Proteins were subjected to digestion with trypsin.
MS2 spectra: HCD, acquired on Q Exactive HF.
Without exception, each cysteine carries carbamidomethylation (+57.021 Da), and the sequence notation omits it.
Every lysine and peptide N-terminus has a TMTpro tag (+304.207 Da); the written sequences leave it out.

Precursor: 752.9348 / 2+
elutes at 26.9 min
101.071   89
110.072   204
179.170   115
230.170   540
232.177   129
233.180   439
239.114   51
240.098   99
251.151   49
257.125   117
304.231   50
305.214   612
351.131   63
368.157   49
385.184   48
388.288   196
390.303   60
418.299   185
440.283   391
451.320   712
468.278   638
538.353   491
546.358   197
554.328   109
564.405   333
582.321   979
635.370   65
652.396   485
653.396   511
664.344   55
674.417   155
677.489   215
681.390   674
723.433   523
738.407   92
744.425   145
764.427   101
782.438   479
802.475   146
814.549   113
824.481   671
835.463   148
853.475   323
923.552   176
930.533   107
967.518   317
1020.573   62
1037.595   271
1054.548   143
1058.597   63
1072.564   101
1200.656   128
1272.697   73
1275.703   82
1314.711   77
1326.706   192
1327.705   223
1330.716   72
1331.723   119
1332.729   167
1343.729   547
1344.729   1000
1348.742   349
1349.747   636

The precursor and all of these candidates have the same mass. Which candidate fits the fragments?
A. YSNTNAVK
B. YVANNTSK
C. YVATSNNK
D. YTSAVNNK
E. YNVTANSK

The answer is YNVTANSK, option E.

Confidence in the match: firm
Peaks accounted for: 305.214 cleaved tag, 440.283 a1, 451.320 y1, 468.278 b1, 538.353 y2, 554.328 a2, 582.321 b2, 635.370 y3-17, 652.396 y3, 653.396 a3, 681.390 b3, 723.433 y4, 744.425 precursor-17^2+, 764.427 b4-18, 782.438 b4, 824.481 y5, 835.463 b5-18, 853.475 b5, 923.552 y6, 967.518 b6, 1020.573 y7-17, 1037.595 y7, 1054.548 b7